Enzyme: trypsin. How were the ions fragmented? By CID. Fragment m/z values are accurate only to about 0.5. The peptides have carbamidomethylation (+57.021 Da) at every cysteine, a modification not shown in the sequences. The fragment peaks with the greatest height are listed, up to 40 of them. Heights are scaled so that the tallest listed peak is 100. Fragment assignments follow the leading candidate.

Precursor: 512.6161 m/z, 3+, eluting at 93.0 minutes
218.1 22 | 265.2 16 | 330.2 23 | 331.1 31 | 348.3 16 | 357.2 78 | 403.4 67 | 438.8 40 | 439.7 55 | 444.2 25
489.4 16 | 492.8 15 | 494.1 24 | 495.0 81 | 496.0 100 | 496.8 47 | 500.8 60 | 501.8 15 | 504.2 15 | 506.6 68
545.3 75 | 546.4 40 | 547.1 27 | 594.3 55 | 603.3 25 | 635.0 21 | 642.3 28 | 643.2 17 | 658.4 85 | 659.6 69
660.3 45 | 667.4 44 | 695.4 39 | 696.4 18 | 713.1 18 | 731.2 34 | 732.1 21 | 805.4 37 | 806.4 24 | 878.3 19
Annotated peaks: y2 +AK at 218.1 | y3 +L at 331.1 | y4 +L at 444.2 | y5 +T at 545.3 | y6 +L at 658.4 | y7 +F at 805.4 | y7²⁺ at 403.4 | y8²⁺ +A at 438.8 | y9²⁺ +T at 489.4 | y13²⁺ at 667.4 | b8 at 731.2 | b9 +F at 878.3 | b9²⁺ at 439.7 | b10²⁺ +L at 496.0 | b14²⁺ at 695.4 | b8-H2O²⁺ at 357.2 | b12-H2O²⁺ or y11-H2O²⁺ at 594.3 | b12²⁺ or y11²⁺ at 603.3 | prec-H2O³⁺ at 506.6 | y7 iso1 at 806.4
Best candidate: SN[Deamidated]GADLTAFLTLLAK, 85%
Theoretical neutral mass: 1534.8243 Da; Error: +1.4 ppm; Bond coverage: 10 of 14; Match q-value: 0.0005; Observed mass: 1534.826 Da; Order taken from the database: S1-N2, G3-L6